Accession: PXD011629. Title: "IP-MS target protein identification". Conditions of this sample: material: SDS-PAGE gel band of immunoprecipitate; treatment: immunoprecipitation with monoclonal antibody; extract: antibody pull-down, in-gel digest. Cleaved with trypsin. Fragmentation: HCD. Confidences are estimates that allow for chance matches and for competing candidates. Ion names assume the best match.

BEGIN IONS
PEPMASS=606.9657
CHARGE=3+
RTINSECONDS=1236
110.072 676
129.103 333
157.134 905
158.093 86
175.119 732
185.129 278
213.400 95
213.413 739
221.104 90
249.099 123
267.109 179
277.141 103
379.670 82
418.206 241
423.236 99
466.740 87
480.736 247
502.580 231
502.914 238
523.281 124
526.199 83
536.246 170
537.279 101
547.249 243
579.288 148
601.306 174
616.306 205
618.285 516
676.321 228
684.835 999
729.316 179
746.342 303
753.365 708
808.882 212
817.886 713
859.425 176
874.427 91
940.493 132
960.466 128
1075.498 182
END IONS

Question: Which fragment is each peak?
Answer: y1 +R 175.119; y3 +QD 418.206; y4 +E 547.249; y5 +A 618.285; y6 +Q 746.342; y7 +I 859.425; y9 +SE 1075.498; y10 2+ +R 616.306; y11 2+ +H 684.835; y12 2+ +H 753.365; y12 3+ 502.580; y13 2+ +E 817.886; y14 2+ +L 874.427; b2 +AL 185.129; b8 960.466; b8 2+ 480.736; b9 2+ +I 537.279; b10 2+ +Q 601.306; y1-NH3 158.093; y6-NH3 729.316; y11-NH3 2+ 676.321; y13-H2O 2+ 808.882; a2 157.134; internal-EH-H2O 249.099; internal-EH 267.109; imm H 110.072; y12 3+ 13C 502.914

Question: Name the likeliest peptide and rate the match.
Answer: ALEHHRSEIQAEQDR [almost certain]